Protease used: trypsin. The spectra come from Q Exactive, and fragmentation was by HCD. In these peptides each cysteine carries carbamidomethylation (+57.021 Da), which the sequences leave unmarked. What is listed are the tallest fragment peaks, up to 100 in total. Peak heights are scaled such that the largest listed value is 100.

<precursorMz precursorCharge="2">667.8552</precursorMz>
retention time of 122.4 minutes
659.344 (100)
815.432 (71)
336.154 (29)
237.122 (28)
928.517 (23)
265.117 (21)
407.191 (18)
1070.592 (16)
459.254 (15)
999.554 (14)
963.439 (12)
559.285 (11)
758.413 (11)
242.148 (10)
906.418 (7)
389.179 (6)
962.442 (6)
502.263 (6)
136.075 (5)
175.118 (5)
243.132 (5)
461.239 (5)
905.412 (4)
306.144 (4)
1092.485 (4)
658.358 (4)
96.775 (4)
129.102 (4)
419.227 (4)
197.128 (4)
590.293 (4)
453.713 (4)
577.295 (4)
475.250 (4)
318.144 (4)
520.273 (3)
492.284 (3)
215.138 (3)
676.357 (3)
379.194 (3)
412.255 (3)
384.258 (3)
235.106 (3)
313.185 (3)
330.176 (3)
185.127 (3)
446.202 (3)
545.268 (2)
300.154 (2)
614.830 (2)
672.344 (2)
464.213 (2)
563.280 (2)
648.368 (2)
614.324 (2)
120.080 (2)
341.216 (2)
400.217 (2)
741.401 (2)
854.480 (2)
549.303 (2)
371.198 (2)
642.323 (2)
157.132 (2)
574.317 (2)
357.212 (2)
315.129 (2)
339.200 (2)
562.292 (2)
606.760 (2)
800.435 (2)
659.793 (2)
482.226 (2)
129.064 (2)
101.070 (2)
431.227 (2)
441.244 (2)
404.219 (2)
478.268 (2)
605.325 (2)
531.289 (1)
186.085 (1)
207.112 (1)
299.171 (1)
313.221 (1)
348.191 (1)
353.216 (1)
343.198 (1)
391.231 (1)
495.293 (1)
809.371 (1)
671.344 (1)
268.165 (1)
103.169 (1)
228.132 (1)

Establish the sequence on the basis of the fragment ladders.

The precursor, m/z 667.8552 with charge state 2+, has neutral mass 1333.696 Da.

Starting from water plus a proton (19.018), the y series reads from the C-terminus:
y1 175.118: +156.100 = R
y? 404.219: +229.101 = a gap consistent with Q + T
y? 461.239: +57.020 = G
y? 562.292: +101.053 = T
y? 659.344: +97.052 = P
y? 758.413: +99.069 = V
y? 815.432: +57.019 = G
y? 928.517: +113.085 = L/I
y? 999.554: +71.037 = A
y? 1070.592: +71.038 = A
Last y -> MH+ (whole peptide): 264.11 = a gap consistent with T + Y

The b series is read from the N-terminus and starts from a proton (1.007):
b2 265.117: +264.110 = a gap consistent with T + Y
b3 336.154: +71.037 = A
b4 407.191: +71.037 = A
b5 520.273: +113.082 = L/I
b6 577.295: +57.022 = G
b7 676.357: +99.062 = V

Sequence with mass gaps: (264.110 Da)AALGVPTG(229.101 Da)R. Each L may be isoleucine.

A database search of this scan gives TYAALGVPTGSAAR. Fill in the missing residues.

The gap of 264.110 is TY, calculated 264.111.
The gap of 229.101 is SAA, calculated 229.106.
The whole peptide comes to 1333.699 Da, against 1333.696 measured.

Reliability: 99%
Ion assignments: {"y1": 175.12, "y4": 404.22, "y5": 461.24, "y6": 562.29, "y7": 659.34, "y7^2+": 330.18, "y8": 758.41, "y9": 815.43, "y10": 928.52, "y11": 999.55, "y12": 1070.59, "b2": 265.12, "b3": 336.15, "b4": 407.19, "b5": 520.27, "b6": 577.30, "b7": 676.36, "y6-17": 545.27, "y7-17": 642.32, "y8-17^2+": 371.20, "b3-18": 318.14, "b4-18": 389.18, "b5-18": 502.26, "b6-18": 559.29, "b7-18": 658.36, "a2": 237.12, "a4": 379.19, "a6": 549.30, "a7": 648.37, "int(AL-28)": 157.13, "int(AL)": 185.13, "int(VP)": 197.13, "int(YA-28)": 207.11, "int(YA)": 235.11, "int(ALG)": 242.15, "int(YAA)": 306.14, "int(AALG)": 313.19, "int(ALGV)": 341.22, "int(YAAL)": 419.23, "Y immonium": 136.08}